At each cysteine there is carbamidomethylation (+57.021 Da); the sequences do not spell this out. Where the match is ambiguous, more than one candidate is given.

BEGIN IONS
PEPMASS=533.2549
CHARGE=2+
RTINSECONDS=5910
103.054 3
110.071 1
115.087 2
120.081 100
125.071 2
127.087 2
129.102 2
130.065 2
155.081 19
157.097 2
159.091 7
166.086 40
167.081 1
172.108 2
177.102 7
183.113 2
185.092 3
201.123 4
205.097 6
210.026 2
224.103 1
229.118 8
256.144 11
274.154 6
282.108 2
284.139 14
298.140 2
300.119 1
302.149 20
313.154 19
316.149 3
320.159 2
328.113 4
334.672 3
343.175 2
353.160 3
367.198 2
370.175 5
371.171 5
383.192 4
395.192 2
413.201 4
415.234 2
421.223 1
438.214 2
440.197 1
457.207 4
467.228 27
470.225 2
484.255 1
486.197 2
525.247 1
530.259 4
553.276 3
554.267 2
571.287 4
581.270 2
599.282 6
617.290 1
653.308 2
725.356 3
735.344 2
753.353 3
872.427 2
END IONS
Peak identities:
166.086: y1
313.154: y2
370.175: y3
467.228: y4
653.308: y5
229.118: b2
316.149: b3
413.201: b4
599.282: b5
753.353: b7
298.140: b3-H2O
395.192: b4-H2O
581.270: b5-H2O
735.344: b7-H2O
201.123: a2
571.287: a5
725.356: a7
127.087: internal-PG-CO
155.081: internal-PG
157.097: internal-SP-CO
167.081: internal-SP-H2O
177.102: internal-GF-CO
185.092: internal-SP
205.097: internal-GF
256.144: internal-PW-CO
282.108: internal-DSP-H2O
284.139: internal-PW
300.119: internal-DSP
302.149: internal-PGF
353.160: internal-SPW-H2O
371.171: internal-SPW
438.214: internal-PWPG
486.197: internal-DSPW
120.081: immonium F
159.091: immonium W
Top hit: LDSPWPGFF 99%
Elemental formula: C54H68N10O13 | Theoretical neutral mass: 1064.4967 Da | Precursor mass error: -1.4 ppm

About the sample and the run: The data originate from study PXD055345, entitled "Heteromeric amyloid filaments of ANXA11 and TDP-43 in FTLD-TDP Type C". Sample from Homo sapiens. Conditions of this sample: material: prefrontal cortex, sarkosyl-insoluble filament extract; clinical group: FTLD-TDP type C; extract: sarkosyl-insoluble, chymotrypsin digest; fraction: 4. Protease used: chymotrypsin. The fragmentation method was HCD, and the measurements were made on Q Exactive Plus.